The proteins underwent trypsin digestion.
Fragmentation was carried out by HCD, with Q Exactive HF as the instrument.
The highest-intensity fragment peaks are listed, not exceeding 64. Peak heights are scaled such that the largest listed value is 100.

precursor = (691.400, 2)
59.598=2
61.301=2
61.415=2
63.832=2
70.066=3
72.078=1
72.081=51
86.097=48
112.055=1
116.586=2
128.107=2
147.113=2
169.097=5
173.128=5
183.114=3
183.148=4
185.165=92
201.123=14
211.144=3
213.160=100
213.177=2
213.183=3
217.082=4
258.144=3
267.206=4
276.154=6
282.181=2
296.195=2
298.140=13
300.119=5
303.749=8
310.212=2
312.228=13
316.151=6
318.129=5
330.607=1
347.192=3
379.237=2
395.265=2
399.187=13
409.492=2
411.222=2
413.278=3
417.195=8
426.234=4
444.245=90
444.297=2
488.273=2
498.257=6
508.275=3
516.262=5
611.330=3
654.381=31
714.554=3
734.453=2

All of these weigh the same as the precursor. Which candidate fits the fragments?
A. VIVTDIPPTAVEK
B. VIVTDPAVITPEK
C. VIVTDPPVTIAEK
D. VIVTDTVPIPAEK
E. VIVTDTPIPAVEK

The answer is D.

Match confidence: near certain, 99%
What each peak is: {"y1+": 147.11, "y2+": 276.15, "y3+": 347.19, "y4+": 444.25, "y6+": 654.38, "b2+": 213.16, "b3+": 312.23, "b4+": 413.28, "y2-H2O+": 258.14, "y4-H2O+": 426.23, "b4-H2O+": 395.27, "a2+": 185.17, "internal PA": 169.10, "internal VT-CO": 173.13, "internal VT-H2O": 183.11, "internal PI-CO": 183.15, "internal VT": 201.12, "internal PI": 211.14, "internal TD": 217.08, "internal IPA": 282.18, "internal PAE": 298.14, "internal TDT-H2O": 300.12, "internal VPI": 310.21, "internal VTD": 316.15, "internal TDT": 318.13, "internal PIPA": 379.24, "internal IPAE": 411.22, "internal VTDT": 417.20, "internal PIPAE": 508.28, "Imm-P": 70.07, "Imm-V": 72.08, "Imm-L/I": 86.10}